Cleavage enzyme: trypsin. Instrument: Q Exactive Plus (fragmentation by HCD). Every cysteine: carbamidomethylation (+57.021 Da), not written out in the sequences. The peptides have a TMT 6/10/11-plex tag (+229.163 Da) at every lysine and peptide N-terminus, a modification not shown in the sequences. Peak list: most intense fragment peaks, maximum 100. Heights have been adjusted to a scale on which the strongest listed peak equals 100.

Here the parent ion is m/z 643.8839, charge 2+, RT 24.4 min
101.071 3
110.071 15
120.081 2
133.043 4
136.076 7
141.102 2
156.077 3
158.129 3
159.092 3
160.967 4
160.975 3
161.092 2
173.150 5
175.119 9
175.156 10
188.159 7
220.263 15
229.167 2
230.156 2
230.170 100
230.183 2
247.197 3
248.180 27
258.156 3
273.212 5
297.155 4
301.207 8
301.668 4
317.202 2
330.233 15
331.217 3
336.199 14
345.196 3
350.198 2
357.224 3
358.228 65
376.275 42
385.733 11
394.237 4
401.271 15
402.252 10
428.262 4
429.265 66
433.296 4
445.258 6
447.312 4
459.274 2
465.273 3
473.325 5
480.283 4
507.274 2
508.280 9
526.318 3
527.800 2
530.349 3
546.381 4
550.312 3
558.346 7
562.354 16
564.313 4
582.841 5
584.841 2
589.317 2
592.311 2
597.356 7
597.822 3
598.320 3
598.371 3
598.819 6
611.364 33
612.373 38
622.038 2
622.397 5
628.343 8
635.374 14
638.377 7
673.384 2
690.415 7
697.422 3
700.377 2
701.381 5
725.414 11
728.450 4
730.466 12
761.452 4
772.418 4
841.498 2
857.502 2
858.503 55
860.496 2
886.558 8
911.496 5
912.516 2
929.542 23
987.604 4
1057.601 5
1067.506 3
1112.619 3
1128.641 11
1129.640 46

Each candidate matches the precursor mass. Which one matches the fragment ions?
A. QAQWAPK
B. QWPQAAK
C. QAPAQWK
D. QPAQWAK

C, namely QAPAQWK.

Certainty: 0.99
Ion assignments: [(101.071, "immonium Q"), (159.092, "immonium W"), (230.170, "intact tag"), (297.155, "PAQ internal"), (330.233, "a1"), (358.228, "b1"), (376.275, "y1"), (401.271, "a2"), (429.265, "b2"), (465.273, "y6^2"), (526.318, "b3"), (562.354, "y2"), (597.356, "b4"), (635.374, "prec-NH3^2"), (673.384, "y3-NH3"), (690.415, "y3"), (697.422, "a5"), (725.414, "b5"), (761.452, "y4"), (858.503, "y5"), (911.496, "b6"), (912.516, "y6-NH3"), (929.542, "y6")]